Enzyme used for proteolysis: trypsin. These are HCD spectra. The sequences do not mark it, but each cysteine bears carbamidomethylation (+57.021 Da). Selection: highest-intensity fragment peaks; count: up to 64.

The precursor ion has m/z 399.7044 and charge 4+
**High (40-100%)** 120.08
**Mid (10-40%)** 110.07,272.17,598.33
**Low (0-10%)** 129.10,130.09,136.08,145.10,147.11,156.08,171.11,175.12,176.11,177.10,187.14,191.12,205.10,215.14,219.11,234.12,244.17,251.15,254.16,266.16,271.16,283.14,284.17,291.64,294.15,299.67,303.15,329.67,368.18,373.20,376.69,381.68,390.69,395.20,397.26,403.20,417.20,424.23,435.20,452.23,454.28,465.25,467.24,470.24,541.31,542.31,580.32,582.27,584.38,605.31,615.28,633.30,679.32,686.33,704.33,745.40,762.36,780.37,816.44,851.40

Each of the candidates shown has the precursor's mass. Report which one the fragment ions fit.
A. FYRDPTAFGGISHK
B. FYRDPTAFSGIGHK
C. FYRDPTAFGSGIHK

(C)

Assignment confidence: almost certain
Assigned peaks: y1 +K (147.11) | y2 +H (284.17) | y3 +I (397.26) | y4 +G (454.28) | y5 +S (541.31) | y5^2+ (271.16) | y6 +G (598.33) | y6^2+ (299.67) | y7 +F (745.40) | y7^2+ (373.20) | y8 +A (816.44) | b3 +FYR (467.24) | b3^2+ (234.12) | b4 +D (582.27) | b4^2+ (291.64) | b5 +P (679.32) | b6 +T (780.37) | b6^2+ (390.69) | b7 +A (851.40) | y1-H2O (129.10) | y1-NH3 (130.09) | y2-H2O (266.16) | y6-H2O (580.32) | b6-H2O (762.36) | b6-H2O^2+ (381.68) | b7-H2O^2+ (417.20) | a2 (283.14) | parent-H2O^4+ (395.20) | int. GI (171.11) | int. FG-CO (177.10) | int. AF-CO (191.12) | int. FG (205.10) | int. AF (219.11) | int. IH (251.15) | int. YRD (435.20) | int. RDPT (470.24) | immonium H (110.07) | immonium F (120.08) | immonium Y (136.08)